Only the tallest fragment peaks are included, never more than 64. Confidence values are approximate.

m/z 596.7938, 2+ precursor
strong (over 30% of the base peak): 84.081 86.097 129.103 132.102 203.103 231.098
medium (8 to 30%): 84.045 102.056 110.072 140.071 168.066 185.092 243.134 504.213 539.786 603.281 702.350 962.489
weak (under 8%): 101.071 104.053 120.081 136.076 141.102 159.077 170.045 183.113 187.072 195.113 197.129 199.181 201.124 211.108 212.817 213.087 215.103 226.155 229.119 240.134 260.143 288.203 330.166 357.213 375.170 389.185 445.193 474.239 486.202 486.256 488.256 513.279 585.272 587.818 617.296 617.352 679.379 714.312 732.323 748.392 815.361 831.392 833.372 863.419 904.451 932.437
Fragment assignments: 132.102 [y1], 617.352 [y5], 748.392 [y6], 863.419 [y7], 962.489 [y8], 231.098 [b2], 330.166 [b3], 445.193 [b4], 833.372 [b7], 932.437 [b8], 243.134 [y2-H2O], 213.087 [b2-H2O], 815.361 [b7-H2O], 203.103 [a2], 904.451 [a8], 201.124 [int EV-CO], 211.108 [int EV-H2O], 215.103 [int VD], 229.119 [int EV], 260.143 [int MK], 357.213 [int KEV], 375.170 [int DMK], 389.185 [int MKE], 474.239 [int VDMK], 486.256 [int KEVE], 488.256 [int MKEV], 504.213 [int DMKE], 84.045 [imm. E-H2O], 84.081 [imm. K-NH3], 86.097 [imm. L/I], 102.056 [imm. E], 104.053 [imm. M]
Match: TEVDMKEVEL, probability 0.99
PTMs: none; Monoisotopic mass: 1191.5693 Da; Share of listed intensity explained: 66%; Bond coverage: 7 of 9; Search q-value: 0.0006; Species: Homo sapiens; Neutral mass: 1191.573 Da; Residues the ladder does not order: T1-E2, K6-E7

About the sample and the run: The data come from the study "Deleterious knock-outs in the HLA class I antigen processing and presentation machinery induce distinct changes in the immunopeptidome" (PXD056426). The sample comes from Homo sapiens. The sample: strain: HAP1; material: cultured cells; extract: HLA class I immunopeptides (W6/32 immunoprecipitation). A protease was not used on the sample before the peptides were measured. How were the spectra acquired? On Q Exactive HF, using HCD.